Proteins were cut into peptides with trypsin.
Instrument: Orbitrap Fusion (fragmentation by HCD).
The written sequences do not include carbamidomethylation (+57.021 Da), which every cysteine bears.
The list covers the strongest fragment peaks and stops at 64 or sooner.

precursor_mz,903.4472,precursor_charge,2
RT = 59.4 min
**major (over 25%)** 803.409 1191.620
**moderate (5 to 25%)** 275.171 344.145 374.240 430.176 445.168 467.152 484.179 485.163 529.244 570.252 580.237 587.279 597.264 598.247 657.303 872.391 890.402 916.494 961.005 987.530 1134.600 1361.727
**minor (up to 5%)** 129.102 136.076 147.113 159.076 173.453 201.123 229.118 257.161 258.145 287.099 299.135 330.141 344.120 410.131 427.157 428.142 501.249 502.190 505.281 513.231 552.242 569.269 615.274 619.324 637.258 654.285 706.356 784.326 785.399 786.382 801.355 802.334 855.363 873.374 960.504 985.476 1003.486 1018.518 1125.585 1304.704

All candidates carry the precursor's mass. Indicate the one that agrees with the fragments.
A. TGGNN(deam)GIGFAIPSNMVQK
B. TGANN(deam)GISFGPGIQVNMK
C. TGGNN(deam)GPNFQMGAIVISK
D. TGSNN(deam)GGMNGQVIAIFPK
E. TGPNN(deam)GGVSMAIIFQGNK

Option A. Matched b and y ions per candidate: 20 for A, 3 for B, 7 for C, 2 for D and 2 for E.

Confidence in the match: 95%
Interpreted peaks: 803.409: y7, 1191.620: y11, 987.530: y9, 916.494: y8, 485.163: b6-NH3, 529.244: int. PSNMV, 445.168: b5, 587.279: a7, 1134.600: y10, 598.247: b7-NH3, 430.176: int. PSNM, 484.179: b6-H2O, 657.303: int. PSNMVQ, 597.264: b7-H2O, 872.391: b10-H2O, 275.171: y2, 1361.727: y13, 374.240: y3, 890.402: b10, 615.274: b7, 258.145: y2-NH3, 786.382: y7-NH3, 344.120: int. GGNN(deam), 502.190: b6, 1003.486: b11, 654.285: b8-H2O, 330.141: b4, 985.476: b11-H2O, 619.324: y5, 505.281: y4, 428.142: b5-NH3, 129.102: y1-H2O, 873.374: b10-NH3, 147.113: y1, 801.355: b9-H2O, 427.157: b5-H2O, 287.099: int. GNN(deam), 299.135: int. PSN, 1304.704: y12, 257.161: y2-H2O, 706.356: y6, 785.399: y7-H2O, 159.076: b2, 802.334: b9-NH3